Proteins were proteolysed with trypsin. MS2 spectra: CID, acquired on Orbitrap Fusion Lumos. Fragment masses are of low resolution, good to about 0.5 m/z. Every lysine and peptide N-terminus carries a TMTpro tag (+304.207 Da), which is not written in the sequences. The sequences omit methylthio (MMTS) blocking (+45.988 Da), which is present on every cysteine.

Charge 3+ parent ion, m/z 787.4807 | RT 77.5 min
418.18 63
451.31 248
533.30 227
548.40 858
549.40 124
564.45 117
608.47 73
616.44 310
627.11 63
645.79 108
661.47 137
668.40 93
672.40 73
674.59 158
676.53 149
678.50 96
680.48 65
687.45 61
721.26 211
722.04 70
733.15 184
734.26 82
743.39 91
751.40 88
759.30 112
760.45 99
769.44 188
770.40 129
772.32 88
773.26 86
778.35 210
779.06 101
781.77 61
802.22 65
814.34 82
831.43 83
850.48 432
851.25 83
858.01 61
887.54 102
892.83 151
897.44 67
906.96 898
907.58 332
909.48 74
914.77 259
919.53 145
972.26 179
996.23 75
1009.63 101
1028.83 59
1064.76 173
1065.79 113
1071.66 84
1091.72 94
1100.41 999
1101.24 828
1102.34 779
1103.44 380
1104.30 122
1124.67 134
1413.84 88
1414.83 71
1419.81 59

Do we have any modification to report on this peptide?
No reportable modification.

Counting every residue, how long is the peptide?
12 residues in total.

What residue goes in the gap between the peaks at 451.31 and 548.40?
Subtraction gives 97.09, which matches the residue mass of proline (P) (97.05).

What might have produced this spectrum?
- LDLSYIKEELPK 99%

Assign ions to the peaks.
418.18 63 b(1)
451.31 248 y(1)
533.30 227 b(2)
548.40 858 y(2)
549.40 124 y(2) 13C
564.45 117 ?
608.47 73 ?
616.44 310 ?
627.11 63 ?
645.79 108 ?
661.47 137 y(3)
668.40 93 ?
672.40 73 ?
674.59 158 ?
676.53 149 y(6)++
678.50 96 ?
680.48 65 ?
687.45 61 ?
721.26 211 ?
722.04 70 ?
733.15 184 y(7)++
734.26 82 ?
743.39 91 ?
751.40 88 ?
759.30 112 ?
760.45 99 ?
769.44 188 ?
770.40 129 ?
772.32 88 ?
773.26 86 ?
778.35 210 ?
779.06 101 ?
781.77 61 precursor-H2O+++
802.22 65 ?
814.34 82 ?
831.43 83 ?
850.48 432 b(9)++
851.25 83 ?
858.01 61 y(9)++
887.54 102 ?
892.83 151 ?
897.44 67 ?
906.96 898 b(10)++
907.58 332 ?
909.48 74 ?
914.77 259 y(10)++
919.53 145 y(5)
972.26 179 y(11)++
996.23 75 ?
1009.63 101 b(6)
1028.83 59 ?
1064.76 173 ?
1065.79 113 ?
1071.66 84 ?
1091.72 94 ?
1100.41 999 ?
1101.24 828 ?
1102.34 779 ?
1103.44 380 ?
1104.30 122 ?
1124.67 134 ?
1413.84 88 ?
1414.83 71 ?
1419.81 59 ?

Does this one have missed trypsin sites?
Missed cleavage count: 1; located after K7.

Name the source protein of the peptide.
Tyrosine-protein phosphatase non-receptor type 13 (PTPN13, Q12923), residues 738 to 749.

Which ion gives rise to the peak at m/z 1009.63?
m/z 1009.63 is labelled b(6), which refers to the first 6 residues (LDLSYI), charge 1+.